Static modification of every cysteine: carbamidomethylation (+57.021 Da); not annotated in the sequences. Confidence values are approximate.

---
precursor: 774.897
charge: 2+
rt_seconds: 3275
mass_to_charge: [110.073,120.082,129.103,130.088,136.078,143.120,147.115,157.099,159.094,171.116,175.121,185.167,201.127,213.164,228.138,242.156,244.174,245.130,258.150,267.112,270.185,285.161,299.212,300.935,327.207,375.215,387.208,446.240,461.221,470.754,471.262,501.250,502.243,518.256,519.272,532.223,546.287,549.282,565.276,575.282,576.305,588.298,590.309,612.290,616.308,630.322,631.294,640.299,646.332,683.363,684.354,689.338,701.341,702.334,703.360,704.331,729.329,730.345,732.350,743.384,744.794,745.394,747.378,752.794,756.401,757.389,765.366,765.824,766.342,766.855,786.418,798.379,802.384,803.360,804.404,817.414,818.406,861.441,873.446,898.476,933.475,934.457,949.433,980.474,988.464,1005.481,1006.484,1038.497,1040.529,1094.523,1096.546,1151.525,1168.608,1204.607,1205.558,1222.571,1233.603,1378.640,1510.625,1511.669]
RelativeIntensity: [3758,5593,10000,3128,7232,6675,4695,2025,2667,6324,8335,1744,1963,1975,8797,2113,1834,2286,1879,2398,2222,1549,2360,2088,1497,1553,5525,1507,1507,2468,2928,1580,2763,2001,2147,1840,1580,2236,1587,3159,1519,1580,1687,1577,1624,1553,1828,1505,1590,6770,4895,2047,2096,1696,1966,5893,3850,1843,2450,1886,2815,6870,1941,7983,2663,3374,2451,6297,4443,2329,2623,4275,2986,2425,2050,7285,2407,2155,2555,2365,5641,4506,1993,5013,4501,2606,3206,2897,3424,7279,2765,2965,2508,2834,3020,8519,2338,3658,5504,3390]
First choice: AVGVQNYLEEAAER, probability 0.99
Molecular formula: C66H105N19O24; Share of listed intensity explained: 27%; Bond coverage: 10 of 13; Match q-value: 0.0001; Taxon: Homo sapiens; Measured neutral mass: 1547.779 Da
Annotated peaks: 175.12 [y1] | 446.24 [y4] | 575.28 [y5] | 704.33 [y6] | 817.41 [y7] | 980.47 [y8] | 1094.52 [y9] | 1222.57 [y10] | 1378.64 [y12] | 171.12 [b2] | 228.14 [b3] | 327.21 [b4] | 1205.56 [y10-NH3] | 143.12 [a2] | 299.21 [a4] | 285.16 [int GVQ] | 136.08 [imm(Y)]

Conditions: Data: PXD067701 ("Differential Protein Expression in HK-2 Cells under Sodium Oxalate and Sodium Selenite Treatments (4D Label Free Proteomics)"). The specimen is from Homo sapiens. Sample conditions: strain: HK-2; material: cells. Digestion was done with trypsin. The spectra come from Q Exactive, and fragmentation was by HCD.